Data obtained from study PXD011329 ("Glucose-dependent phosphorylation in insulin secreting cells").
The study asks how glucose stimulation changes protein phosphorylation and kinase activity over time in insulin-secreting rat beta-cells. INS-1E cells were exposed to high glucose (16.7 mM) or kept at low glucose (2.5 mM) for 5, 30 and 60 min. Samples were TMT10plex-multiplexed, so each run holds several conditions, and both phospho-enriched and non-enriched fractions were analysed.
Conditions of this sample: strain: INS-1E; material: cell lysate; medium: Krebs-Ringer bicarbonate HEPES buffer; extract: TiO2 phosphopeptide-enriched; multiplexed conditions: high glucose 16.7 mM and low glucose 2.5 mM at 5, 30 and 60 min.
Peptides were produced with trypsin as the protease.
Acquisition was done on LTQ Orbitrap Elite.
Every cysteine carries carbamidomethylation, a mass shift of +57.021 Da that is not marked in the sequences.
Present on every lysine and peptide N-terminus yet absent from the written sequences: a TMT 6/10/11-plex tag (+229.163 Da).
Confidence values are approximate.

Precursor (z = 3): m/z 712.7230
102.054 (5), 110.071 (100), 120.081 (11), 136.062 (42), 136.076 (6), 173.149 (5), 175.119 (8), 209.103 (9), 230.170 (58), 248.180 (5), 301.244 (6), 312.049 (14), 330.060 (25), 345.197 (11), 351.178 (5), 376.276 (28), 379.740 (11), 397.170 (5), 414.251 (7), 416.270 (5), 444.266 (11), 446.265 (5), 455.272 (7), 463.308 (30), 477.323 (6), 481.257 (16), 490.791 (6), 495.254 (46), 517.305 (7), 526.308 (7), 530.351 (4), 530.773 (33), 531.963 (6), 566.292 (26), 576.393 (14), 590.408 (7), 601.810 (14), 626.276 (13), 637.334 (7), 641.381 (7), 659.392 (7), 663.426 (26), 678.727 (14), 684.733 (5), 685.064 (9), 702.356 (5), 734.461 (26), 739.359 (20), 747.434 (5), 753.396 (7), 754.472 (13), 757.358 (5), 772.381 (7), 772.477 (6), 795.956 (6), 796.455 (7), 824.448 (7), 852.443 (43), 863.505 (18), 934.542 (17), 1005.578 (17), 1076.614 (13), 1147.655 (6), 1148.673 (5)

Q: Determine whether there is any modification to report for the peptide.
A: Yes, the following: phosphorylation on S1.

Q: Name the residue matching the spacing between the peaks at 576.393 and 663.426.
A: The gap amounts to 87.033; the matching residue is serine (S) at residue mass 87.032.

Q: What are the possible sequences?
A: S[Phospho]TQLLHAAAAEASLSK (very likely)

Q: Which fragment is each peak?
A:
y1 376.276
y2 463.308
y3 576.393
y4 663.426
y5 734.461
y6 863.505
y7 934.542
y8 1005.578
y9 1076.614
y10 1147.655
b1 397.170
b3 626.276
b4 739.359
b5 852.443
b6 2+ 495.254
b7 2+ 530.773
b8 2+ 566.292
b9 2+ 601.810
b10 2+ 637.334
y13-NH3 2+ 747.434
b4-H3PO4 641.381
b5-H3PO4 754.472
b6-H3PO4 2+ 446.265
b8-H3PO4 2+ 517.305
a5 824.448
internal HA 209.103
internal HAAA 351.178
imm(E) 102.054
imm(H) 110.071
intact tag 230.170

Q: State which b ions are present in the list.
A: b1, b3, b4, b5, b6, b7, b8, b9 and b10.

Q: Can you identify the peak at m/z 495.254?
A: The ion b6 2+ gives the peak at m/z 495.254; it corresponds to the first 6 residues (STQLLH), charge 2+.